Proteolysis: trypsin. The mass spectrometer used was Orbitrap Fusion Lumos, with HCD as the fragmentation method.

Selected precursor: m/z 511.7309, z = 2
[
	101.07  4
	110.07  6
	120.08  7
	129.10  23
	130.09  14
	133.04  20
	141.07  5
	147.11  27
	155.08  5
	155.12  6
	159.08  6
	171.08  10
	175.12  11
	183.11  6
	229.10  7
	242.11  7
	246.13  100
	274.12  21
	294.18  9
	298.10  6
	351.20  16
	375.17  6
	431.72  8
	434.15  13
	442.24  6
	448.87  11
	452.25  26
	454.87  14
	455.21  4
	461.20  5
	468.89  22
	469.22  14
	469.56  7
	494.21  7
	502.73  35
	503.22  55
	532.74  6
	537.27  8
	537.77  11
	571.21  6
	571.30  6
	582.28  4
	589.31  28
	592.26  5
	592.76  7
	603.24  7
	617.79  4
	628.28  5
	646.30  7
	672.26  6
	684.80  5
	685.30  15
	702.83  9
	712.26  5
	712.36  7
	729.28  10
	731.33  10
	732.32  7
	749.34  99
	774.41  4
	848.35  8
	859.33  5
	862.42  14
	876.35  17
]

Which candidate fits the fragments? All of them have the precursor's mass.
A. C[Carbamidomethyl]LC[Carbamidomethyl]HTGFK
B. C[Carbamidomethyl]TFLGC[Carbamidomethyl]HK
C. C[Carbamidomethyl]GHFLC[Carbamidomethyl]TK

Option A.

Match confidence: very strong
Explained peaks: immonium H = 110.07; immonium F = 120.08; y1-18 = 129.10; y1-17 = 130.09; a1 = 133.04; int. TG-18 = 141.07; y1 = 147.11; int. TG = 159.08; a2 = 246.13; b2 = 274.12; y2 = 294.18; int. C[Carbamidomethyl]H = 298.10; y3 = 351.20; y6^2 = 375.17; y7^2 = 431.72; b3 = 434.15; y4 = 452.25; prec-18^2 = 502.73; prec-17^2 = 503.22; b4 = 571.21; y5-18 = 571.30; y5 = 589.31; b5 = 672.26; b6 = 729.28; y6-18 = 731.33; y6-17 = 732.32; y6 = 749.34; a7 = 848.35; y7 = 862.42; b7 = 876.35